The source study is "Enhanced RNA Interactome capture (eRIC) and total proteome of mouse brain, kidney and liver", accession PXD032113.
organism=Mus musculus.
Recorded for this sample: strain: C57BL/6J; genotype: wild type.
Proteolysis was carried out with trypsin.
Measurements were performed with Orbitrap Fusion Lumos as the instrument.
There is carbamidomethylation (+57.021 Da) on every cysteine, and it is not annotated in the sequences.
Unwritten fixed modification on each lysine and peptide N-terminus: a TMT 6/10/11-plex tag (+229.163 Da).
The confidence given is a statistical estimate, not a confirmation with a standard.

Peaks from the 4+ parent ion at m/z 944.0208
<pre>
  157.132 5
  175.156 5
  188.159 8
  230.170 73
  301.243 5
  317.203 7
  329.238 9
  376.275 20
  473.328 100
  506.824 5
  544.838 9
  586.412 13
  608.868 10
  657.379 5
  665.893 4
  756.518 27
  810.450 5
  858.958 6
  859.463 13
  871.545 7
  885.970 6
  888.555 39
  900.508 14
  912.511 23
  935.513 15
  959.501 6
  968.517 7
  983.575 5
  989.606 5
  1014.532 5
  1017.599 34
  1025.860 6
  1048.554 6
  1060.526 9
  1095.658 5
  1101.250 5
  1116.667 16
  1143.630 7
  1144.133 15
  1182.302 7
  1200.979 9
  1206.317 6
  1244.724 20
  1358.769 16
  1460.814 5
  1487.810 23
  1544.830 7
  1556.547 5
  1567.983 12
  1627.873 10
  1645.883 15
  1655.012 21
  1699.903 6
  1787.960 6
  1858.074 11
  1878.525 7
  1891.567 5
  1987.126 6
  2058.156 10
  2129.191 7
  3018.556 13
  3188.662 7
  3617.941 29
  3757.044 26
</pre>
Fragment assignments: [(473.328, "y2"), (230.170, "cleaved tag"), (888.555, "b4"), (1017.599, "b5"), (756.518, "y5"), (1487.810, "b9"), (1655.012, "y11"), (376.275, "y1"), (1244.724, "b7"), (1358.769, "b8"), (1116.667, "b6"), (1144.133, "y18++ M+1"), (1645.883, "b11"), (586.412, "y3"), (1567.983, "y10"), (1627.873, "b11-H2O"), (329.238, "b1"), (1544.830, "b10"), (1143.630, "y18++"), (871.545, "y6"), (1699.903, "b12-NH3"), (1787.960, "b13"), (885.970, "b13-NH3++"), (858.958, "b12++"), (989.606, "a5"), (301.243, "a1")]
Assignment: VSKDEVQNEGTAAESDSPLKEDGLLPK
P(correct): 0.99
Lower-ranked matches: nothing close
Mods: only the fixed ones
Molecular formula: C152[13C]16H278N36[15N]4O56
Calculated mass: 3772.0554 Da
Error: -0.3 ppm
Cleavages seen: 18 of 26
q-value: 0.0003
Residues the ladder does not order: S2-D4, E14-D16, P18-E21, G23-L24